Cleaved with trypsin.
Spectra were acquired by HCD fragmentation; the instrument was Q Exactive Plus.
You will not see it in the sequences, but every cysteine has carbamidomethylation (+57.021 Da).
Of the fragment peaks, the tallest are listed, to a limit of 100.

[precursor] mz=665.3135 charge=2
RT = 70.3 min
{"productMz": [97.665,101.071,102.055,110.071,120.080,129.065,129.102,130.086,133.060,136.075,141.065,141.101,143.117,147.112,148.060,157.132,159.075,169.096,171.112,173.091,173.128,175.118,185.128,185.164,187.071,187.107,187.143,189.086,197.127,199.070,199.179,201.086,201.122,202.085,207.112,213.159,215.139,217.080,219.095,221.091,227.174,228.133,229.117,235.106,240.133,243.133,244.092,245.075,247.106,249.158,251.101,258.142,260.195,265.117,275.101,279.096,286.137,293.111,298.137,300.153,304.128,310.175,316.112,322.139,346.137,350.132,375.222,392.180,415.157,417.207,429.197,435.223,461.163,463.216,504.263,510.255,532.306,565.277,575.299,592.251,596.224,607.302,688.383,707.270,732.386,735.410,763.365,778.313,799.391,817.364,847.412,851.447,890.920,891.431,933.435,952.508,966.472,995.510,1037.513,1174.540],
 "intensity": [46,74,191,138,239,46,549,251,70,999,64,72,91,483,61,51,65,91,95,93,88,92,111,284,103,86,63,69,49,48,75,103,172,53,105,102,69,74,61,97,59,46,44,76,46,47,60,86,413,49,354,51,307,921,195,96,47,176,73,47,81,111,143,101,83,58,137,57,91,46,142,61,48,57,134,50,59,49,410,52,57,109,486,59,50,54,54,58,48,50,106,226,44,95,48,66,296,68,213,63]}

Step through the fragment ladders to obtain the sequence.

The neutral mass of the precursor (m/z 665.3135, 2+) is 1328.612 Da.

y series, C-terminal end first, starting from the mass of water plus a proton (19.018):
y1 147.112: +128.094 = K
y2 260.195: +113.083 = L/I
y3 375.222: +115.027 = D
y4 504.263: +129.041 = E
y5 575.299: +71.036 = A
y6 688.383: +113.084 = L/I
y7 851.447: +163.064 = Y
y8 966.472: +115.025 = D
y9 1037.513: +71.041 = A
The gap from the last y ion to the whole peptide (MH+) is 292.11, which corresponds to a gap consistent with E + Y

From these steps alone: [292.11 Da]ADYLAEDLK. L = Leu or Ile.

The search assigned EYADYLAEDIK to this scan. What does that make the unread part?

292.11: EY, 292.106 by calculation
Peptide mass: 1328.614 Da (calculated).

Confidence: secure
Labelled peaks: 147.11 -> y1, 260.20 -> y2, 375.22 -> y3, 504.26 -> y4, 575.30 -> y5, 688.38 -> y6, 851.45 -> y7, 966.47 -> y8, 1037.51 -> y9, 293.11 -> b2, 129.10 -> y1-H2O, 130.09 -> y1-NH3, 510.26 -> y9-H2O^2, 275.10 -> b2-H2O, 346.14 -> b3-H2O, 461.16 -> b4-H2O, 102.06 -> a1, 265.12 -> a2, 157.13 -> internal LA-CO, 159.08 -> internal AD-CO, 173.09 -> internal AE-CO, 185.13 -> internal LA, 187.07 -> internal AD, 201.09 -> internal AE, 201.12 -> internal DI-CO, 207.11 -> internal YA-CO, 217.08 -> internal ED-CO, 229.12 -> internal DI, 235.11 -> internal YA, 245.08 -> internal ED, 251.10 -> internal DY-CO, 279.10 -> internal DY, 316.11 -> internal AED, 350.13 -> internal YAD, 392.18 -> internal DYL, 429.20 -> internal LAED, 463.22 -> internal ADYL, 136.08 -> imm(Y)